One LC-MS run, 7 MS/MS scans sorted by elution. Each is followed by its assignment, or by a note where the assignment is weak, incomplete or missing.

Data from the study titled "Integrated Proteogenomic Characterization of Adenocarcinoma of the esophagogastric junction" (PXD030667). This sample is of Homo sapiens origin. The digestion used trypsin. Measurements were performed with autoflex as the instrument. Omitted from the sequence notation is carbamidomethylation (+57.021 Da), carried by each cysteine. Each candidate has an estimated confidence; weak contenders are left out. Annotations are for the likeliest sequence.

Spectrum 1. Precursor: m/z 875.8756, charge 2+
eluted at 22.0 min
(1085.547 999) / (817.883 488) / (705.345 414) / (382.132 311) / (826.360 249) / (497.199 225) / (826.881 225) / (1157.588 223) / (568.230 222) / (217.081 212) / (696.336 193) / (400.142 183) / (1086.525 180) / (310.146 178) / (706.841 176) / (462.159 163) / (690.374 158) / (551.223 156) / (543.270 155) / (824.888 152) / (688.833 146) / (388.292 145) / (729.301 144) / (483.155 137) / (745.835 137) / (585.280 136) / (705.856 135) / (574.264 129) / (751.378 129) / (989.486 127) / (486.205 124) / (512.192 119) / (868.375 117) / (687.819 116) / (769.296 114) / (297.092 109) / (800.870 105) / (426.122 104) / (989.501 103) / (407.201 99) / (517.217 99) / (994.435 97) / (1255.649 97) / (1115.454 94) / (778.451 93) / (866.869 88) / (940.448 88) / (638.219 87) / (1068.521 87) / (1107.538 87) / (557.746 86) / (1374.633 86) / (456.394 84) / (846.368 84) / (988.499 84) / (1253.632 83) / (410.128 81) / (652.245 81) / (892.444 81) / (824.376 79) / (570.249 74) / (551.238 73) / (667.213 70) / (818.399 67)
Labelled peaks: 388.292: y3 +KLK; 988.499: y9; 1085.547: y10 +P; 543.270: y10++; 1253.632: y12 +PA; 1068.521: y10-NH3; 705.345: y14-H3PO4++; 745.835: y14-NH3++; 400.142: b4-H3PO4; 497.199: b5-H3PO4; 568.230: b6-H3PO4; 826.881: parent-H3PO4++; 866.869: parent-H2O++; 989.501: y9 isotope
Assignment: NESS[Phospho]PAPPDSDADKLK (confidence 0.85); else NES[Phospho]SPAPPDSDADKLK (confidence 0.05)
PTMs: phosphorylation on S4
Cleavages seen: 4 of 15
Neutral mass: 1749.737 Da

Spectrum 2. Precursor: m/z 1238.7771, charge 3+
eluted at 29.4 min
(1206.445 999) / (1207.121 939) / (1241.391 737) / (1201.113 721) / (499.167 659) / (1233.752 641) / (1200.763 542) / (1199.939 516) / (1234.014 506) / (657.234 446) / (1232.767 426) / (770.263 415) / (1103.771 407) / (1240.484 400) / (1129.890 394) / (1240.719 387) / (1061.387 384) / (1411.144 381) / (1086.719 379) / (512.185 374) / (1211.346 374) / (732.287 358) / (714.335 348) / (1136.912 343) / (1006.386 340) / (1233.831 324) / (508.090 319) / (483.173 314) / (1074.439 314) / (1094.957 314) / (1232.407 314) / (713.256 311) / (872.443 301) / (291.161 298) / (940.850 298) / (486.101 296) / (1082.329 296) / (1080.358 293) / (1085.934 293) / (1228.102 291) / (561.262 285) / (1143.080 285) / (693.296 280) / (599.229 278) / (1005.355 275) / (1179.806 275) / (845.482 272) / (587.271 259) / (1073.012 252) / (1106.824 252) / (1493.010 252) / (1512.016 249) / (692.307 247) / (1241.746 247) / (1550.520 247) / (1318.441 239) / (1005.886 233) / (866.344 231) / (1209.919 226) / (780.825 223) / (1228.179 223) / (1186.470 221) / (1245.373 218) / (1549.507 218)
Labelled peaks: 561.262: y4; 692.307: y5 +M; 940.850: y15++; 1493.010: y23++; 1550.520: y24++ +D; 1318.441: b10; 1512.016: b24++; 1061.387: y17-NH3++; 499.167: b4-NH3; 713.256: b6-NH3; 1080.358: b17-NH3++; 1232.767: parent-H2O+++
Assignment: QEEEVDY[Phospho]ESEEEEEREGEENDDEDMQEER (confidence 0.55)
Neutral mass: 3713.309 Da

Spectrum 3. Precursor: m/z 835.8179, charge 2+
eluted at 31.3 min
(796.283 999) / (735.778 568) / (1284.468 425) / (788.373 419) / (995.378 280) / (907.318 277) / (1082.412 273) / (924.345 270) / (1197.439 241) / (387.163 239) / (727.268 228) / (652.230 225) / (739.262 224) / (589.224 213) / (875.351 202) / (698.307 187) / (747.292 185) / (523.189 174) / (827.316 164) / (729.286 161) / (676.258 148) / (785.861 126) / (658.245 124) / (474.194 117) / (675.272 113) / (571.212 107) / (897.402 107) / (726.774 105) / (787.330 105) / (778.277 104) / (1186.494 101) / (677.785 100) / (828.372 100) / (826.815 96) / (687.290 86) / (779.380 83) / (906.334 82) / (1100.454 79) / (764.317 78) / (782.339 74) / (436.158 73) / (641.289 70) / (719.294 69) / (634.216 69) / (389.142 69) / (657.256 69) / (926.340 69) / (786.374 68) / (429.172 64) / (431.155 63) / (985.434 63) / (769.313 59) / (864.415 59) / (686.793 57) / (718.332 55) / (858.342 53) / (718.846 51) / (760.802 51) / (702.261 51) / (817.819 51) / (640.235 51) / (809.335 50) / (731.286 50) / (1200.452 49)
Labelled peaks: 436.158: y3 +HS[Phospho]L; 523.189: y4 +S; 652.230: y5 +E; 739.262: y6 +S; 796.283: y7 +G; 924.345: y8 +Q; 995.378: y9 +A; 1082.412: y10 +S; 1197.439: y11 +D; 1284.468: y12 +S; 735.778: y13++ +W; 387.163: b3 +AEW; 474.194: b4 +S; 589.224: b5 +D; 676.258: b6 +S; 747.292: b7 +A; 875.351: b8 +Q; 634.216: y5-H2O; 641.289: y6-H3PO4; 698.307: y7-H3PO4; 778.277: y7-H2O; 906.334: y8-H2O; 907.318: y8-NH3; 897.402: y9-H3PO4; 1186.494: y12-H3PO4; 686.793: y13-H3PO4++; 726.774: y13-H2O++; 727.268: y13-NH3++; 571.212: b5-H2O; 658.245: b6-H2O; 729.286: b7-H2O; 719.294: a7; 826.815: parent-H2O++; 389.142: internal WSD; 687.290: y13-H3PO4++ isotope; 827.316: parent-H2O++ isotope
Assignment: AEWSDSAQGSESHS[Phospho]L (confidence 0.85); else AEWSDSAQGSES[Phospho]HSL (confidence 0.10)
PTMs: phosphorylation on S14
Cleavages seen: 11 of 14
Neutral mass: 1669.621 Da

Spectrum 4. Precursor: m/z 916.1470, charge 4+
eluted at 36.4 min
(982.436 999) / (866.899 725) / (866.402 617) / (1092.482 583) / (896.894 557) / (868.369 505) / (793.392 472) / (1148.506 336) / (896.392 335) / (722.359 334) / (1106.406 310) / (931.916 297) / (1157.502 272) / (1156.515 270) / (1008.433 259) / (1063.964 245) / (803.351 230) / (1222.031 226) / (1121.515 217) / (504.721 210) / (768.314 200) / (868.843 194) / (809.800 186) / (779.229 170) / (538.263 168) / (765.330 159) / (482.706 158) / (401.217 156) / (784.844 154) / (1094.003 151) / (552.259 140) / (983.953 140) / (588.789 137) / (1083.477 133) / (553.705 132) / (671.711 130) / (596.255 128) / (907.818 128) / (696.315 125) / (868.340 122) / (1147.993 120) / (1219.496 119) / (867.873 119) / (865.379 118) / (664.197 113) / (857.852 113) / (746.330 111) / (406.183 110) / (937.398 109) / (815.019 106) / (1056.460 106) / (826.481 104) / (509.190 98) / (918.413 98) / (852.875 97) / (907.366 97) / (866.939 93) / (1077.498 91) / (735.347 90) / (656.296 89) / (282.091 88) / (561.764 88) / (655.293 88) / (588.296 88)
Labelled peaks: 401.217: y3 +PER; 538.263: y4 +H; 722.359: y6 +PS; 793.392: y7 +A; 803.351: y14++; 852.875: y15++ +V; 896.392: y16++ +S; 931.916: y17++ +A; 982.436: y18++ +T; 655.293: y18+++; 1063.964: y19++ +Y; 1092.482: y20++ +G; 1156.515: y21++ +Q; 1222.031: y22++ +M; 815.019: y22+++; 1106.406: b10; 553.705: b10++; 1219.496: b11 +L; 768.314: b14++ +MQG; 1148.506: y10-NH3; 1083.477: y20-H2O++; 1147.993: y21-NH3++; 937.398: b9-H3PO4; 509.190: b9-H2O++; 1008.433: b10-H3PO4; 504.721: b10-H3PO4++; 1121.515: b11-H3PO4; 896.894: y16++ isotope
Assignment: TSLS[Phospho]QDHDAALMQGYTASVDSTHQEDAPSHPER (confidence 0.40); else TS[Phospho]LSQDHDAALMQGYTASVDSTHQEDAPSHPER (confidence 0.35); else T[Phospho]SLSQDHDAALMQGYTASVDSTHQEDAPSHPER (confidence 0.15)
Neutral mass: 3660.559 Da

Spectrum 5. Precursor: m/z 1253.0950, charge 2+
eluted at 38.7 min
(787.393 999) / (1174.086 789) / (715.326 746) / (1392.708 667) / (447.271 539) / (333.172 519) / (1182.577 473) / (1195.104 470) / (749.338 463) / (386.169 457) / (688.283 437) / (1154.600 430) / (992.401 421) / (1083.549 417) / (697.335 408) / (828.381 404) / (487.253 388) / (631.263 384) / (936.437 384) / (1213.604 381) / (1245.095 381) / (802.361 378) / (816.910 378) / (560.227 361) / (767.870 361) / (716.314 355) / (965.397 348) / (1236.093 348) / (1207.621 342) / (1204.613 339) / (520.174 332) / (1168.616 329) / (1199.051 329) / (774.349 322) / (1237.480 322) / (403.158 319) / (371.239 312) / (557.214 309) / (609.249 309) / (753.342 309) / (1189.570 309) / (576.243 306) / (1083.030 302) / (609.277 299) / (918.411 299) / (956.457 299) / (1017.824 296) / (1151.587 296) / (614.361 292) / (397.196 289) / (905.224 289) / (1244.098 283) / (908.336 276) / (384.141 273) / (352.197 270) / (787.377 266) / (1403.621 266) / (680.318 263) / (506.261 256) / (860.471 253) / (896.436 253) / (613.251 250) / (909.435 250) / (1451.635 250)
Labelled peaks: 787.393: y7; 1168.616: y11; 816.910: y15++; 715.326: b8; 1151.587: y11-NH3; 1083.030: y23-H3PO4++; 1244.098: parent-H2O++
Assignment: ELSGGAEAGTVPTS[Phospho]PGKVPEDSLAR (confidence 0.35); else ELSGGAEAGT[Phospho]VPTSPGKVPEDSLAR (confidence 0.10); else ELS[Phospho]GGAEAGTVPTSPGKVPEDSLAR (confidence 0.10); else ELSGGAEAGTVPT[Phospho]SPGKVPEDSLAR (confidence 0.05)
Neutral mass: 2504.175 Da

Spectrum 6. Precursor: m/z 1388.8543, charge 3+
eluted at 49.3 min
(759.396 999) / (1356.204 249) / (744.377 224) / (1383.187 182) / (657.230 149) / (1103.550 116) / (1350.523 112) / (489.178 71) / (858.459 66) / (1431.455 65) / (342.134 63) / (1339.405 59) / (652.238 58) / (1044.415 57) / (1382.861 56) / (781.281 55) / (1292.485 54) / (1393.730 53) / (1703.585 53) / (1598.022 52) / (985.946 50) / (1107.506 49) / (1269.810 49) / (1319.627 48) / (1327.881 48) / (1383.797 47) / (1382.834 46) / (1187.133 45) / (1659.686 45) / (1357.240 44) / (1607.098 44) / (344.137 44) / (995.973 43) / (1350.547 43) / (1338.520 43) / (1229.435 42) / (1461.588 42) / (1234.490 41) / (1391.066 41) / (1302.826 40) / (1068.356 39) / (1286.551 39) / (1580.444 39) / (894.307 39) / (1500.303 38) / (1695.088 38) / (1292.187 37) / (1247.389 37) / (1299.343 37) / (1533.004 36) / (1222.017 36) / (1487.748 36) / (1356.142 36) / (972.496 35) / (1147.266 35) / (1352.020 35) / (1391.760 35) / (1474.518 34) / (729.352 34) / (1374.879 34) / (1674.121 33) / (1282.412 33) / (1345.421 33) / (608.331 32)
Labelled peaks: 759.396: y7; 858.459: y8 +V; 972.496: y9 +N; 1103.550: y10 +M; 1487.748: y14; 744.377: y14++; 1222.017: y23++; 1286.551: y24++ +E; 1302.826: y34+++; 489.178: b4; 652.238: b5 +Y; 781.281: b6 +E; 1339.405: b22++; 1431.455: b24++ +PS; 1703.585: b29++; 985.946: y19-H2O++; 342.134: b3-H2O; 1068.356: b18-H3PO4++; 1695.088: b29-NH3++; 1356.204: parent-H3PO4+++; 1382.861: parent-H2O+++; 1383.187: parent-NH3+++
Assignment: EETEYEYS[Phospho]GS[Phospho]EEEDDSHGEEGEPSSIMNVPGESTLR (confidence 0.45); else EETEYEY[Phospho]SGS[Phospho]EEEDDSHGEEGEPSSIMNVPGESTLR (confidence 0.15); else EETEYEY[Phospho]S[Phospho]GSEEEDDSHGEEGEPSSIMNVPGESTLR (confidence 0.15); else EETEYEYS[Phospho]GSEEEDDS[Phospho]HGEEGEPSSIMNVPGESTLR (confidence 0.05)
Neutral mass: 4163.541 Da

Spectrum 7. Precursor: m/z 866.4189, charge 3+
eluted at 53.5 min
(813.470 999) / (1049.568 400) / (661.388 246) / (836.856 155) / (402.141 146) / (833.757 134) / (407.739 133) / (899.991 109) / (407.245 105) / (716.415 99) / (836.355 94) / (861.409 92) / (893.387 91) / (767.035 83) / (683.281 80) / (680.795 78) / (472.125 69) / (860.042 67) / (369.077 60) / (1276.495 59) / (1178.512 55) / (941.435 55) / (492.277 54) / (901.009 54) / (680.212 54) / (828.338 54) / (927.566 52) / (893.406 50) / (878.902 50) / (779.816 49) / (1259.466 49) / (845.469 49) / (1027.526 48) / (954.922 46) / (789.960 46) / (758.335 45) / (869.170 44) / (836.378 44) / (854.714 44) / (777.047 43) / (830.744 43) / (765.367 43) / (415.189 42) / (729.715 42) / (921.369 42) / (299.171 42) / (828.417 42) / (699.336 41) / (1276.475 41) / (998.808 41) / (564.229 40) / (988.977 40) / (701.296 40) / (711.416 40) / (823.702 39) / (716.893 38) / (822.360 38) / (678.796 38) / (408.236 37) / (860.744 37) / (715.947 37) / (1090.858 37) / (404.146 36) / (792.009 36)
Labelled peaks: 716.415: y6; 813.470: y7 +P; 407.245: y7++; 661.388: y12++; 789.960: y15++ +SAV; 899.991: y17++ +GY; 1049.568: y20++ +PTT; 369.077: b3 +S[Phospho]NS; 1276.495: b12; 402.141: b4-H3PO4; 680.212: b6-H2O; 701.296: b7-H3PO4; 921.369: b9-H3PO4; 1178.512: b12-H3PO4; 1259.466: b12-NH3; 833.757: parent-H3PO4+++; 860.744: parent-NH3+++; 299.171: internal ANI
Assignment: S[Phospho]NSMPTTGYSAVPANIIPPPHPLR (confidence 0.75); else SNS[Phospho]MPTTGYSAVPANIIPPPHPLR (confidence 0.15)
Neutral mass: 2596.235 Da